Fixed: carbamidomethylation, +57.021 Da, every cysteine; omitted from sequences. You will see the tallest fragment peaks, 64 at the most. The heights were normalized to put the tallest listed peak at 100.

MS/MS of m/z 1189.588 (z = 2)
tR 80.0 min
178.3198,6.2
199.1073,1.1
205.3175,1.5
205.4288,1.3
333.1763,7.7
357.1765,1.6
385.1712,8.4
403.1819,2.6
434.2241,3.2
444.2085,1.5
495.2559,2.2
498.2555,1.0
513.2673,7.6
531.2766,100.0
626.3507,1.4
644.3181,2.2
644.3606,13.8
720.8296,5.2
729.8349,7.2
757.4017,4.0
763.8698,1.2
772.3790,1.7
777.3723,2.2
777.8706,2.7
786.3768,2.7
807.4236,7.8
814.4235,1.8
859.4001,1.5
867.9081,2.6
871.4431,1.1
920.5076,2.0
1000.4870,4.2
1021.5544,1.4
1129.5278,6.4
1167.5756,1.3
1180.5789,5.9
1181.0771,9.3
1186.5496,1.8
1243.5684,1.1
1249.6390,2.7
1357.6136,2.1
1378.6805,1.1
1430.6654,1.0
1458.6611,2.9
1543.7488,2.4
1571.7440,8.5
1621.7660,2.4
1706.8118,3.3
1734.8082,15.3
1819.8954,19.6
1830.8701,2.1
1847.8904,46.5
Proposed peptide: IRNEMLGGEEGGNTLYIPTGEK
Confidence in the match: toss-up, 50%
Other contenders: IRNEMLGGEEGGNTIYIPTGEK, toss-up, 50%
Leucine and isoleucine cannot be told apart here.
Precursor neutral mass: 2377.161 Da
Ion assignments for the leading candidate: 199.1073 -> internal PT; 333.1763 -> y3; 357.1765 -> internal LGGE; 385.1712 -> internal PTGE; 434.2241 -> y4; 513.2673 -> y5-H2O; 531.2766 -> y5; 626.3507 -> y6-H2O; 644.3181 -> b5; 644.3606 -> y6; 720.8296 -> b14-H2O++; 729.8349 -> b14++; 757.4017 -> b6; 777.3723 -> b15-H2O++; 777.8706 -> b15-NH3++; 786.3768 -> b15++; 807.4236 -> y7; 814.4235 -> b7; 859.4001 -> b16-NH3++; 867.9081 -> b16++; 871.4431 -> b8; 920.5076 -> y8; 1000.4870 -> b9; 1021.5544 -> y9; 1129.5278 -> b10; 1180.5789 -> prec-H2O++; 1181.0771 -> prec-NH3++; 1186.5496 -> b11; 1243.5684 -> b12; 1249.6390 -> y12; 1357.6136 -> b13; 1378.6805 -> y13; 1430.6654 -> a14; 1458.6611 -> b14; 1543.7488 -> a15; 1571.7440 -> b15; 1621.7660 -> y16; 1706.8118 -> a16; 1734.8082 -> b16; 1819.8954 -> a17; 1830.8701 -> b17-NH3; 1847.8904 -> b17

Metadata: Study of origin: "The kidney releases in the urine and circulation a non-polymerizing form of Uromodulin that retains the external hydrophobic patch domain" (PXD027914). Sample details: organism: Homo sapiens; method: Orbitrap Fusion Lumos, trypsin digest, EThcD. The peptides come from proteins digested with trypsin. Precursors were fragmented using HCD.